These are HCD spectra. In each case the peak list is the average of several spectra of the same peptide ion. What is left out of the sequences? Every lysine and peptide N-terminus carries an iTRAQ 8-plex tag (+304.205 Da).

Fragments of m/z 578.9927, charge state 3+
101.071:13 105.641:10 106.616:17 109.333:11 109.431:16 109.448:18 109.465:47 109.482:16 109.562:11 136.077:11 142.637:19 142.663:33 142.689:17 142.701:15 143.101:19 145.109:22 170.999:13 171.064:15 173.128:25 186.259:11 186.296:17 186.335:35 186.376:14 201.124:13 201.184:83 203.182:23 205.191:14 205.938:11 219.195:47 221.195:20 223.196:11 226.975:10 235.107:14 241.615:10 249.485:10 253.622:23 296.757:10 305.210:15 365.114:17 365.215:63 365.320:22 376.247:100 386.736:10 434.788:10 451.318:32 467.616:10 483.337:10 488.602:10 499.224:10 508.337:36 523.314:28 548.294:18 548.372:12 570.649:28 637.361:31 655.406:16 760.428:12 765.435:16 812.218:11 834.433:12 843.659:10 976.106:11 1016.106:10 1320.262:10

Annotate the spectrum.
376.247 b_1; 508.337 y_2; 451.318 y_1; 637.361 b_4; 523.314 b_2; 655.406 y_3; 305.210 whole tag; 101.071 immonium Q; 834.433 b_6-H2O

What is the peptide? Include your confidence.
- AFGGQSLDFGK, probability 99%